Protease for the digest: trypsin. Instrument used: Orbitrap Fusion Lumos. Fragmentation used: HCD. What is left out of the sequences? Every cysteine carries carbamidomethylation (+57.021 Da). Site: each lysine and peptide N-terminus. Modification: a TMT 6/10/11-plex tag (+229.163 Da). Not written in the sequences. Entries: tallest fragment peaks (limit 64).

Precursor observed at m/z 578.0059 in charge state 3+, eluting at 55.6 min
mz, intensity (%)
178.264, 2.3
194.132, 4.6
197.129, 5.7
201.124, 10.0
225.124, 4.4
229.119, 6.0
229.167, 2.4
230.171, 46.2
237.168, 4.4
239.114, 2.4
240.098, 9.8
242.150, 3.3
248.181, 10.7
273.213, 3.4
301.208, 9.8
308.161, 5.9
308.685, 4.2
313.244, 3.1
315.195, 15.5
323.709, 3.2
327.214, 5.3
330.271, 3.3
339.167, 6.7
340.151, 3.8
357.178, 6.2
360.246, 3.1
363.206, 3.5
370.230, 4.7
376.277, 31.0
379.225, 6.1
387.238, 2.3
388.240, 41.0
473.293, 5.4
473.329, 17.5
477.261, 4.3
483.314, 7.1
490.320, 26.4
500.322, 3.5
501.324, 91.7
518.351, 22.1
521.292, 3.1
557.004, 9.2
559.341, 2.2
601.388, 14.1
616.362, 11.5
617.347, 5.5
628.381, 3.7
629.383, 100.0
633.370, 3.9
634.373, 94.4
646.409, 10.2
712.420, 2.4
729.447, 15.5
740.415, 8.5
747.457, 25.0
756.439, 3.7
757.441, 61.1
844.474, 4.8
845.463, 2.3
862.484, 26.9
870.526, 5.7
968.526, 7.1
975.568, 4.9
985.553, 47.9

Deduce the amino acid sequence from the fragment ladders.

The precursor ion (m/z 578.0059, charge 3+) has a neutral mass of 1730.996 Da.

y fragments, read from the C-terminus, starting with one water and one proton (19.018):
y1 376.277: +357.259 = K(+229.16)
y2 490.320: +114.043 = N
y4 634.373: +144.053 = perhaps G + S (order unknown)
y5 747.457: +113.084 = L/I
y6 862.484: +115.027 = D
y7 975.568: +113.084 = L/I
Gap from the last y ion to MH+: 756.44 = residues left unassigned

b series, reading in from the N-terminus, initial value a proton (1.007):
b1 301.208: +300.201 = A with the terminal +229.16
b2 388.240: +87.032 = S
b3 501.324: +113.084 = L/I
b4 629.383: +128.059 = Q
b5 757.441: +128.058 = Q
b6 870.526: +113.085 = L/I
b7 985.553: +115.027 = D

These singly charged ions give only part of the sequence: ASLQQLDL<144.053>NK. L = Leu or Ile.

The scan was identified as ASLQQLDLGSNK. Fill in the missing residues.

- GS: calculated 144.053, observed 144.053
Calculated mass 1730.993 Da; observed 1730.996 Da.

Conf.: near certain, 99%
What each peak is: 376.277 -> y1 +K, 490.320 -> y2 +N, 634.373 -> y4 +GS, 747.457 -> y5 +L, 862.484 -> y6 +D, 975.568 -> y7 +L, 301.208 -> b1 +A, 388.240 -> b2 +S, 501.324 -> b3 +L, 629.383 -> b4 +Q, 757.441 -> b5 +Q, 870.526 -> b6 +L, 985.553 -> b7 +D, 473.293 -> y2-17, 559.341 -> y3-18, 616.362 -> y4-18, 617.347 -> y4-17, 308.685 -> y4-18^2, 729.447 -> y5-18, 844.474 -> y6-18, 845.463 -> y6-17, 370.230 -> b2-18, 483.314 -> b3-18, 740.415 -> b5-17, 968.526 -> b7-17, 273.213 -> a1, 360.246 -> a2, 473.329 -> a3, 601.388 -> a4, 201.124 -> int. SL, 229.119 -> int. LD, 242.150 -> int. LQ, 357.178 -> int. QLD, 230.171 -> whole tag